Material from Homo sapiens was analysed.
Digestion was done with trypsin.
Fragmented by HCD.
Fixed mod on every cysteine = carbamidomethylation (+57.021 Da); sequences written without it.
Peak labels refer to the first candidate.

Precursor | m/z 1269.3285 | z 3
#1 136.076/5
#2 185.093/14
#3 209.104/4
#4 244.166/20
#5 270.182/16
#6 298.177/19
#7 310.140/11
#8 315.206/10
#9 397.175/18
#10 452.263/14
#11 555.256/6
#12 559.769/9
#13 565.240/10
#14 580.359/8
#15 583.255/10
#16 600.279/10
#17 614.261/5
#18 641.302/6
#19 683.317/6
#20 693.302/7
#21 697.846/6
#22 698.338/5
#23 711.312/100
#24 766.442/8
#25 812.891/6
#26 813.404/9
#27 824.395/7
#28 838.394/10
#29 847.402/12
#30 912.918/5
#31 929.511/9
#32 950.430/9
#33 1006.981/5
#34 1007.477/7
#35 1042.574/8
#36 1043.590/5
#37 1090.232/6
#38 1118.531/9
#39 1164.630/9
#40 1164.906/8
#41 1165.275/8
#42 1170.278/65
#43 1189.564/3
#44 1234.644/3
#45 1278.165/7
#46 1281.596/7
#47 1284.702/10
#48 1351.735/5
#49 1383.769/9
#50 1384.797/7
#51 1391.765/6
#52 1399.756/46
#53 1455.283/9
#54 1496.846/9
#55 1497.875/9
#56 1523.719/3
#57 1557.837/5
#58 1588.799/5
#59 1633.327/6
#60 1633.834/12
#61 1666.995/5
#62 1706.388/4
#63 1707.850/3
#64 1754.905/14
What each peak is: 136.076 is imm(Y), 185.093 is b2, 244.166 is y2, 270.182 is a3, 298.177 is b3, 310.140 is int(PPD), 315.206 is y3, 397.175 is int(PPDS), 452.263 is y4, 580.359 is y5, 583.255 is int(PPDSW), 614.261 is int(PDSWQ), 711.312 is int(PPDSWQ), 766.442 is y6, 929.511 is y7, 1042.574 is y8, 1170.278 is y30+++, 1284.702 is y10, 1383.769 is y11, 1399.756 is y24++, 1455.283 is y25-NH3++, 1496.846 is y12, 1666.995 is y14, 1706.388 is y29++, 1754.905 is y30++
Plausible peptides:
  [Acetyl]-AAIPPDSWQPPNVYLETSMGIIVLELYWKHAPK (confidence 0.90)
Modified residues: acetylation on the N-terminus; Chemical formula: C180H269N41O48S; Calculated mass: 3804.9589 Da; Precursor error: +1.2 ppm; Source protein: Peptidyl-prolyl cis-trans isomerase-like 1 (PPIL1, Q9Y3C6); Observed mass: 3804.964 Da